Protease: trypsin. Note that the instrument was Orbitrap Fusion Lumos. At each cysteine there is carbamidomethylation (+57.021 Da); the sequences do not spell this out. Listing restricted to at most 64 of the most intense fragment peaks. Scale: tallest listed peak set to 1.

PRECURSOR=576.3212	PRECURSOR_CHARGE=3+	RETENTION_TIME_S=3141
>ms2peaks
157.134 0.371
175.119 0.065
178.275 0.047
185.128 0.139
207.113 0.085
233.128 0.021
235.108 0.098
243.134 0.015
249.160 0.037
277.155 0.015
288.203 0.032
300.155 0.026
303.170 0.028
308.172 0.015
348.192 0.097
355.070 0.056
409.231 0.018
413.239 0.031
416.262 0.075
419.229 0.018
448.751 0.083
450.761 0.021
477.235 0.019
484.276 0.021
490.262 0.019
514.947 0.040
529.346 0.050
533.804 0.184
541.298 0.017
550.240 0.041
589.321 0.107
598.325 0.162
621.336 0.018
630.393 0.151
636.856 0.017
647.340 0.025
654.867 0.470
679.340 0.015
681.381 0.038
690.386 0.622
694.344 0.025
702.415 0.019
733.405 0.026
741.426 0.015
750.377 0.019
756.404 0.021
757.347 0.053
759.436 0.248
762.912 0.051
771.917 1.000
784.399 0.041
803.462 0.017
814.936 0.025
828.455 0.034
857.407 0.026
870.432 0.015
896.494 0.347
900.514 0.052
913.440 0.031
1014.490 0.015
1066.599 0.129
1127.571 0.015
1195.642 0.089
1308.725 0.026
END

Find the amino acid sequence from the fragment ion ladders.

Precursor m/z 576.3212, charge 3+, neutral mass 1725.942 Da.

y series, C-terminal residue first, counted from water plus a proton (19.018):
y1 175.119: +156.101 = R
y2 288.203: +113.084 = L/I
y3 416.262: +128.059 = Q
y4 529.346: +113.084 = L/I
y5 630.393: +101.047 = T
y6 759.436: +129.043 = E
y7 896.494: +137.058 = H
y 1066.599: +170.105 = a gap, perhaps A + V, or G + L/I
y 1195.642: +129.043 = E
y 1308.725: +113.083 = L/I
Delta (MH+ - last y): 418.22 = a gap that this step does not resolve

The b ions, taken from the N-terminus, build up from a proton (1.007):
b2 185.128: +184.121 = a gap, perhaps A + L/I
b3 348.192: +163.064 = Y
b4 419.229: +71.037 = A

What the steps support is <184.121>YALE<170.105>HETLQLR; they leave the rest open. L stands for leucine or isoleucine, which have the same mass.

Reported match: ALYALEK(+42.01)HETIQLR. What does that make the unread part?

184.121 Da is AL, whose residues add up to 184.121.
170.105 Da is K(+42.01), whose residues add up to 170.106.
Its calculated mass is 1725.941 Da, and the precursor gives 1725.942.

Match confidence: 0.90
Peaks accounted for:
- a2, 157.134
- y1, 175.119
- b2, 185.128
- int YA-CO, 207.113
- int YA, 235.108
- int LE, 243.134
- int LY-CO, 249.160
- int LY, 277.155
- y2, 288.203
- int EK(+42.01), 300.155
- int K(+42.01)H, 308.172
- b3, 348.192
- int LEK(+42.01), 413.239
- y3, 416.262
- b4, 419.229
- y7(2+), 448.751
- int YALE, 477.235
- int ALEK(+42.01), 484.276
- y12(3+), 514.947
- y4, 529.346
- y8(2+), 533.804
- y9-H2O(2+), 589.321
- y9(2+), 598.325
- y5, 630.393
- b11-H2O(2+), 647.340
- y10(2+), 654.867
- y11-H2O(2+), 681.381
- y11(2+), 690.386
- y6-H2O, 741.426
- y6, 759.436
- y12-H2O(2+), 762.912
- y12(2+), 771.917
- y13(2+), 828.455
- y7, 896.494
- y8, 1066.599
- y9, 1195.642
- y10, 1308.725